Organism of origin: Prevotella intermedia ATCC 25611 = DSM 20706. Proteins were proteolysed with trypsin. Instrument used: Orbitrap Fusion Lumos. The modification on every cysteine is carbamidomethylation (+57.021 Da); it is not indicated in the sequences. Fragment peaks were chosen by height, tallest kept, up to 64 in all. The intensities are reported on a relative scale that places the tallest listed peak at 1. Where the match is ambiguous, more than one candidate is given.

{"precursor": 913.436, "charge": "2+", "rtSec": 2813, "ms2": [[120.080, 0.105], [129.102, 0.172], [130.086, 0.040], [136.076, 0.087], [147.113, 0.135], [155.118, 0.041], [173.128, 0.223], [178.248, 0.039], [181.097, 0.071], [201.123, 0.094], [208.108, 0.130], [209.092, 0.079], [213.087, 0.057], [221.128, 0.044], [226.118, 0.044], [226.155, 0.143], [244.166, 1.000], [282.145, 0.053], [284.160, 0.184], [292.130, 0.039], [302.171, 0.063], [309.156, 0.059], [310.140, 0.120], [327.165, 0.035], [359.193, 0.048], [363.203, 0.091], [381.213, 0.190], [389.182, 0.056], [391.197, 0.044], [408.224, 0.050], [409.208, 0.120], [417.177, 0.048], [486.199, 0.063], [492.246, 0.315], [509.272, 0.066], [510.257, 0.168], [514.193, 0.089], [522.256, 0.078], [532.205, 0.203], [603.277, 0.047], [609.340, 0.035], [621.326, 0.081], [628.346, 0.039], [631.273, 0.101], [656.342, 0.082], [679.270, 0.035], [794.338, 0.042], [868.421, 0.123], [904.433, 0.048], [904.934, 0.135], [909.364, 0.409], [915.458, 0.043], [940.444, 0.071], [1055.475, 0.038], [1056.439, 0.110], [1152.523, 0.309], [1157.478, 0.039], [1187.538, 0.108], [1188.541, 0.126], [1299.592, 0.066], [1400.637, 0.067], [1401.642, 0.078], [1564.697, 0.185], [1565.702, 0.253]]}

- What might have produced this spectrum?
  1. QPTVTFPDGFDVYDPK	0.99

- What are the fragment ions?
  120.080: imm. F, 129.102: y1-H2O, 130.086: y1-NH3, 136.076: imm. Y, 147.113: y1, 173.128: int(TV-CO), 201.123: int(TV), 208.108: b2-H2O, 209.092: b2-NH3, 213.087: int(PD), 226.118: b2, 226.155: y2-H2O, 244.166: y2, 284.160: int(TVT-H2O), 302.171: int(TVT), 309.156: b3-H2O, 310.140: b3-NH3, 327.165: b3, 359.193: y3, 408.224: b4-H2O, 409.208: b4-NH3, 417.177: int(FPDG), 509.272: b5-H2O, 510.257: b5-NH3, 522.256: y4, 532.205: int(PDGFD), 621.326: y5, 631.273: int(PDGFDV), 656.342: b6-H2O, 868.421: b8-H2O, 904.433: parent-H2O²⁺, 940.444: y8, 1055.475: y9, 1152.523: y10, 1187.538: b11-H2O, 1188.541: b11-H2O 13C, 1299.592: y11, 1400.637: y12, 1401.642: y12 13C, 1564.697: b14-H2O, 1565.702: b14-H2O 13C